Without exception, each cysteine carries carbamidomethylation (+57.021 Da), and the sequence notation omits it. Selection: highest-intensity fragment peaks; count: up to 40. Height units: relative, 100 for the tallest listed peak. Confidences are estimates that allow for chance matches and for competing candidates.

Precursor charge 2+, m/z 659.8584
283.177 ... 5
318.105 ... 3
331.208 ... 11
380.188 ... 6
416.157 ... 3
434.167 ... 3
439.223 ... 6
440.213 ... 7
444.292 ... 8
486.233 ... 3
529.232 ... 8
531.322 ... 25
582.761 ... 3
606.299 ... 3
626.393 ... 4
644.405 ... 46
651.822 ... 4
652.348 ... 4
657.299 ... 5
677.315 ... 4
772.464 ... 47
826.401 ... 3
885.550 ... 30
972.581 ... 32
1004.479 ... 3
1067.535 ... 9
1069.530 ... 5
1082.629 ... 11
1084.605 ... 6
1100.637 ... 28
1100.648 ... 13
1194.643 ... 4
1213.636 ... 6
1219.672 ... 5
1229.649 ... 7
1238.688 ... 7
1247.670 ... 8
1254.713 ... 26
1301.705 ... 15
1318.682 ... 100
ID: AM[+15.9949]QSLQLSIGVR
How sure: 0.99
Modified residues: oxidation on M2
Elemental formula: C55H99N17O18S
Intensity explained: 48%
Bond coverage: 9 of 11
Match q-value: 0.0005
Protein match: Desmoglein-1 (DSG1, Q02413)
Position in protein: 341-352
Protein's organism: Homo sapiens
Measured neutral mass: 1317.702 Da
Specificity: one end was not made by the enzyme
Order not shown by the fragments: G10-R12
Fragment assignments: {"772.464": "y7", "644.405": "y6", "972.581": "y9", "885.550": "y8", "531.322": "y5", "1100.648": "y10", "1082.629": "y10-18", "331.208": "y3", "444.292": "y4", "1247.670": "y11", "1229.649": "y11-18", "657.299": "b6-18", "626.393": "y6-18", "434.167": "b4", "416.157": "b4-18"}

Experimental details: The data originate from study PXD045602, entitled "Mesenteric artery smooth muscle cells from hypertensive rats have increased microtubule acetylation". The sample is from Rattus norvegicus. Sample details: material: mesenteric artery; extract: anti-acetylated tubulin immunoprecipitation, trypsin and Glu-C digest. Proteins were proteolysed with trypsin. These spectra were measured on timsTOF Pro. Note that fragments of known charge are reported as if singly charged.